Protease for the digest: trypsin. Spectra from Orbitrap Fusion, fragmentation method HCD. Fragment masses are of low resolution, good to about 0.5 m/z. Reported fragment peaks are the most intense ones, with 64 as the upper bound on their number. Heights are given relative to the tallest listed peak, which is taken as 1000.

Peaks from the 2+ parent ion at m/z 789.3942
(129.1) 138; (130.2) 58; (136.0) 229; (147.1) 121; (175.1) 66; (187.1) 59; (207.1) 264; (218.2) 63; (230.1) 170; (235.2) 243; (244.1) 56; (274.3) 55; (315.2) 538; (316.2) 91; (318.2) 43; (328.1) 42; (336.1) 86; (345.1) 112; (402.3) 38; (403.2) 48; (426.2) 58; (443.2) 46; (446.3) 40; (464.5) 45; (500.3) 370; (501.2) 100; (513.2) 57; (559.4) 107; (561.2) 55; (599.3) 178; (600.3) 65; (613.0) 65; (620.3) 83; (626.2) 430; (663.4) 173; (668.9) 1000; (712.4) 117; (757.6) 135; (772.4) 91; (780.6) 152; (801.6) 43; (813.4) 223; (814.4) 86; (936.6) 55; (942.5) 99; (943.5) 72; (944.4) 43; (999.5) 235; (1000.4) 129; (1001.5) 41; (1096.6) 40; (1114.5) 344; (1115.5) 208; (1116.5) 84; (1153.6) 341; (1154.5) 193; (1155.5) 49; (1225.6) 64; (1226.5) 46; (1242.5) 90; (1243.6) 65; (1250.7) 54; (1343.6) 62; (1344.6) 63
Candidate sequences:
1) AYTQDGETLVGQPAK, probability 99%
Formula: C68H108N18O25 | Precursor mass error: +0.3 ppm | Bonds covered: 13 of 14 | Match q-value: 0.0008 | Precursor neutral mass: 1576.774 Da | Specificity: one end was not made by the enzyme | Residues the ladder does not order: A1-Y2
Ion assignments:
mz,ion
315.2,y_3
500.3,y_5
1114.5,y_11
207.1,a_2
235.2,b_2
999.5,y_10
136.0,imm Y
813.4,y_8
1115.5,y_11 isotope
599.3,y_6
663.4,y_13-H2O^2
780.6,p-H2O^2
129.1,y_1-H2O
1000.4,y_10 isotope
147.1,y_1
712.4,y_7
501.2,y_5 isotope
942.5,y_9
1242.5,y_12
336.1,b_3
814.4,y_8 isotope
943.5,y_9 isotope
1243.6,y_12 isotope
600.3,y_6 isotope
1225.6,y_12-NH3
218.2,y_2
426.2,y_4-NH3
561.2,b_5-H2O
1226.5,y_12-NH3 isotope
443.2,y_4
318.2,b_3-H2O
446.3,b_4-H2O
1096.6,y_11-H2O